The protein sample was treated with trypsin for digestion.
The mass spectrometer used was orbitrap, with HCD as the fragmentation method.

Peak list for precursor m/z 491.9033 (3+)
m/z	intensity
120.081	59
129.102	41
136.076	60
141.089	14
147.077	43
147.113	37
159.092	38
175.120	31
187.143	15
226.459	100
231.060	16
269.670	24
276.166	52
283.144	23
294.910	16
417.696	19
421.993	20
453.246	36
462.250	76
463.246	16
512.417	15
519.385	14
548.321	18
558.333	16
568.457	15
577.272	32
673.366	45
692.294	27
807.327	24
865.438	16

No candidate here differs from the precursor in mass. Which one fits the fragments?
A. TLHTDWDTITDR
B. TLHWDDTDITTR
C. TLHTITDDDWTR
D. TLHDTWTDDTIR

Answer: C
Matched b and y ions by option: 2 for A, 2 for B, 7 for C and 1 for D.

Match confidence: confident, 99%
Fragment ions: 175.120 = y1; 276.166 = y2; 462.250 = y3; 577.272 = y4; 692.294 = y5; 807.327 = y6; 453.246 = b4; 548.321 = b5-H2O; 187.143 = a2; 159.092 = Imm-W